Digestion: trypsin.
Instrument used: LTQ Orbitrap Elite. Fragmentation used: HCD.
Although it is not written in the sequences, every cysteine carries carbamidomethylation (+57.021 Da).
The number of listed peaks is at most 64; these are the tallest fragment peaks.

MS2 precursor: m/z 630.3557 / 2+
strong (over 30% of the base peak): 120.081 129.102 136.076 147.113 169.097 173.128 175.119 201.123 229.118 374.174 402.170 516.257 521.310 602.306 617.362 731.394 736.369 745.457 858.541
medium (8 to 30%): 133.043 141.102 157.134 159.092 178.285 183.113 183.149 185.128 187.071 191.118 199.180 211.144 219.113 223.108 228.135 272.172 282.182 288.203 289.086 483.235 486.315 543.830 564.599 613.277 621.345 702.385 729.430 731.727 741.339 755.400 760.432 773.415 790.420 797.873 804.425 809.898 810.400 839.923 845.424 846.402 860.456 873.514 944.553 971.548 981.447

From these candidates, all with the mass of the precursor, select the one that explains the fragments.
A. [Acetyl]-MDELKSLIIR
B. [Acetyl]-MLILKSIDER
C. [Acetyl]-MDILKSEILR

Answer: C

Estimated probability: 0.99
Identified fragments:
| m/z | ion |
|---|---|
| 175.119 | y1 |
| 288.203 | y2 |
| 289.086 | b2 |
| 374.174 | a3 |
| 402.170 | b3 |
| 486.315 | y8++ |
| 543.830 | y9++ |
| 617.362 | y5 |
| 621.345 | prec-H2O++ |
| 745.457 | y6 |
| 858.541 | y7 |